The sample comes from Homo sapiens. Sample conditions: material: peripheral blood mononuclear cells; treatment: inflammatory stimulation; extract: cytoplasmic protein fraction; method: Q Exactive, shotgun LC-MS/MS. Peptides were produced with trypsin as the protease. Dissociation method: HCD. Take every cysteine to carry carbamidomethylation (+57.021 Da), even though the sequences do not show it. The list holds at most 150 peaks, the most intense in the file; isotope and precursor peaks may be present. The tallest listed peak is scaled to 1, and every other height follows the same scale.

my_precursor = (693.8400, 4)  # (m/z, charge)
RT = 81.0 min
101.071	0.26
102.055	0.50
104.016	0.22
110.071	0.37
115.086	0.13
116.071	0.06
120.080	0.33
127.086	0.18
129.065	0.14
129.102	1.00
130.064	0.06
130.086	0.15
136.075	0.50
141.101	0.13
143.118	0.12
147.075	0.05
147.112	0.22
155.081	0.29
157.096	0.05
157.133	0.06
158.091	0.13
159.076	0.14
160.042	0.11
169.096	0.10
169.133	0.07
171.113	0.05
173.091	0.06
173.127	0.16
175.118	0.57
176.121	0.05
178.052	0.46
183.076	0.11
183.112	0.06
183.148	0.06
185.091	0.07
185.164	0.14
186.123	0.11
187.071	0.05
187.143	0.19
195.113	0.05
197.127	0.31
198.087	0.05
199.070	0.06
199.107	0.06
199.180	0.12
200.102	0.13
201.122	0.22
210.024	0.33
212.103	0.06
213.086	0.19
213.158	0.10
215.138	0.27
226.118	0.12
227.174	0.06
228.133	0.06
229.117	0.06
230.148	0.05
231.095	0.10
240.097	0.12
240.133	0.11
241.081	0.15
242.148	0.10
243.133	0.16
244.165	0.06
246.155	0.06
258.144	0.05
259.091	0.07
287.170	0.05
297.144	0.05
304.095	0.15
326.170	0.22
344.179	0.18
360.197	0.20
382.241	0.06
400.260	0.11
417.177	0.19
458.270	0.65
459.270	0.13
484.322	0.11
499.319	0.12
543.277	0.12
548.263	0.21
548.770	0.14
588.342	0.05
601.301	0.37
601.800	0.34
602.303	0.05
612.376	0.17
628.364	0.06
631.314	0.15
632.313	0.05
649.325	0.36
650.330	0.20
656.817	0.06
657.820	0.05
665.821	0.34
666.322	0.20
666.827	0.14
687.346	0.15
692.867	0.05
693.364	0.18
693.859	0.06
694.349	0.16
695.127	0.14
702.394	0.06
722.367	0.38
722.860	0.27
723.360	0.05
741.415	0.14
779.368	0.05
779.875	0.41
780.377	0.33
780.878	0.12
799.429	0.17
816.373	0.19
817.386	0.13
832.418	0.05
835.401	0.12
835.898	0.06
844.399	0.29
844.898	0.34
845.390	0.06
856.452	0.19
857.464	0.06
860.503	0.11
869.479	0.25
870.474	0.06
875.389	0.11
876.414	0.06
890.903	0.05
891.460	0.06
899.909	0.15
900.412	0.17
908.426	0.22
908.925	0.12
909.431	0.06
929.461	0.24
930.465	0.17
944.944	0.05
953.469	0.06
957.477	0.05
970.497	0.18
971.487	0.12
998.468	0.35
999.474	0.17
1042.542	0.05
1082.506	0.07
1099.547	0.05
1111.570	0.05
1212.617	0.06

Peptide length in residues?
Number of residues: 26.

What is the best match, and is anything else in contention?
TGKIVEEEAQEDLEGLRGSQNEGAGR
Match confidence: 0.99

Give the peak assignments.
101.07 Imm-Q | 102.06 Imm-E | 158.09 y1-NH3+ | 159.08 b2+ | 175.12 y1+ | 176.12 y1+ M+1 | 287.17 b3+ | 360.20 y4+ | 382.24 b4-H2O+ | 400.26 b4+ | 499.32 b5+ | 543.28 b10++ | 601.30 y12++ | 601.80 y12++ M+1 | 602.30 y12++ M+2 | 628.36 b6+ | 656.82 y13-H2O++ | 665.82 y13++ | 666.32 y13++ M+1 | 666.83 y13++ M+2 | 722.37 y14++ | 779.88 y15++ | 780.38 y15++ M+1 | 780.88 y15++ M+2 | 835.40 y16-H2O++ | 835.90 y16-H2O++ M+1 | 844.40 y16++ | 844.90 y16++ M+1 | 875.39 y9+ | 899.91 y17-NH3++ | 900.41 y17-NH3++ M+1 | 908.43 y17++ | 908.93 y17++ M+1 | 909.43 y17++ M+2 | 957.48 b9+

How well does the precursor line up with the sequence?
The expected m/z is 693.8403, making the error -0.5 ppm.

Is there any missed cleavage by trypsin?
No cut occurred after K3 and R17, so the count is 2.

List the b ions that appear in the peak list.
b2, b3, b4, b5, b6, b9 and b10.

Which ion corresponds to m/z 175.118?
It is y1+ at m/z 175.118: the last residue (R), charge 1+.